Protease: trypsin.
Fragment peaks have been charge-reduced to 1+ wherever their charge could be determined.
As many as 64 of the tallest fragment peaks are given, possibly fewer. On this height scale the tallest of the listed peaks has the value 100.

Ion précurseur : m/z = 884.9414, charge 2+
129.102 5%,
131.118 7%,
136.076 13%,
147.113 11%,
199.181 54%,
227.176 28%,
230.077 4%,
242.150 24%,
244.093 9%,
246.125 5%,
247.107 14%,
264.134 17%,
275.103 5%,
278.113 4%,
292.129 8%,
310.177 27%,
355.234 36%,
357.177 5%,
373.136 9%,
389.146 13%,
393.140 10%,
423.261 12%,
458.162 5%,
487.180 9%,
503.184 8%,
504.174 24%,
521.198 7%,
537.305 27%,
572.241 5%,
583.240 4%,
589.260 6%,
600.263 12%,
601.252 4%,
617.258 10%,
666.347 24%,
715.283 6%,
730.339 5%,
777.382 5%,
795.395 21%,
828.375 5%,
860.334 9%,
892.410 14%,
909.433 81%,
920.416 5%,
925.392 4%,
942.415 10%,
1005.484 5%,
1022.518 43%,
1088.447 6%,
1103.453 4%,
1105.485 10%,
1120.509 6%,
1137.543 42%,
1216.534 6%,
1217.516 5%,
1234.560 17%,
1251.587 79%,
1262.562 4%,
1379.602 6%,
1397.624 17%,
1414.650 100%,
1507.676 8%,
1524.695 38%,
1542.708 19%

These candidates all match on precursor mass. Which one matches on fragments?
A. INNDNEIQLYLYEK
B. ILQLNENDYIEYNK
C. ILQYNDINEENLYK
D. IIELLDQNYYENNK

Result: C, ILQYNDINEENLYK.

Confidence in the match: secure, 99%
Ion assignments: 129.10 y1-H2O; 136.08 Y immonium; 147.11 y1; 199.18 a2; 227.18 b2; 230.08 internal ND; 242.15 internal LQ; 244.09 internal NE; 264.13 internal QY-CO; 278.11 internal YN; 292.13 internal QY; 310.18 y2; 355.23 b3; 357.18 internal INE; 373.14 internal NEE; 393.14 internal YND; 423.26 y3; 487.18 internal NEEN; 521.20 internal QYND; 537.31 y4; 666.35 y5; 730.34 b6-NH3; 777.38 y6-H2O; 795.40 y6; 892.41 y7-NH3; 909.43 y7; 1005.48 y8-NH3; 1022.52 y8; 1120.51 y9-NH3; 1137.54 y9; 1234.56 y10-NH3; 1251.59 y10; 1397.62 y11-NH3; 1414.65 y11; 1524.70 y12-H2O; 1542.71 y12